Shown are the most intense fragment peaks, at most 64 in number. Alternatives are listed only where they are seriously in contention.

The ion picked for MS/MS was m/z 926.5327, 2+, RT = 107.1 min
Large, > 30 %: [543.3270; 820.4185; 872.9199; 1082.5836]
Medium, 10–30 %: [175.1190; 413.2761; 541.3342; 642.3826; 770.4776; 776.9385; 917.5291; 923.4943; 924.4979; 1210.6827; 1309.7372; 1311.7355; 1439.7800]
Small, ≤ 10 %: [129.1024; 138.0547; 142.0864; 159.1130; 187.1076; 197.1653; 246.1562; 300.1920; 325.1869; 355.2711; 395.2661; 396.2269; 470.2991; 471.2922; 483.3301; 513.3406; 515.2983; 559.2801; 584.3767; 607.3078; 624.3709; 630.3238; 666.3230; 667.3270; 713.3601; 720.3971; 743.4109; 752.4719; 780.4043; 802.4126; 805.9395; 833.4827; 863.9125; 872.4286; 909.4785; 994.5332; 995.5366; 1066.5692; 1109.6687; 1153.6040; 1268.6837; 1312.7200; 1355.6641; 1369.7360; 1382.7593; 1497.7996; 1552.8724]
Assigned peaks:
175.1190: y1
543.3270: y5
743.4109: y7
1082.5836: y10
1210.6827: y11
1311.7355: y12
1382.7593: y13
1439.7800: y14
720.3971: y14(2+)
1552.8724: y15
776.9385: y15(2+)
833.4827: y16(2+)
300.1920: b2
413.2761: b3
470.2991: b4
541.3342: b5
642.3826: b6
770.4776: b7
1309.7372: b12
395.2661: b3-18
624.3709: b6-18
752.4719: b7-18
159.1130: a1
513.3406: a5
917.5291: precursor-18(2+)
1312.7200: y12 M+1
Peptide: K(+58.01)LIGATKPLEAEPGTIR - 75%
Measured neutral mass: 1851.051 Da

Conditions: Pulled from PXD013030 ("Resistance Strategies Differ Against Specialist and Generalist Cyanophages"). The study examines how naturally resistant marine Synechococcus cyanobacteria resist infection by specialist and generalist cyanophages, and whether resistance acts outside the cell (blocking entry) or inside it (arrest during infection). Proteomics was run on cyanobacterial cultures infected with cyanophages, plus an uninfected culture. The sample: organism: Synechococcus; treatment: cyanophage infection. The digesting enzyme was trypsin. Note that the data were acquired on Q Exactive with HCD fragmentation.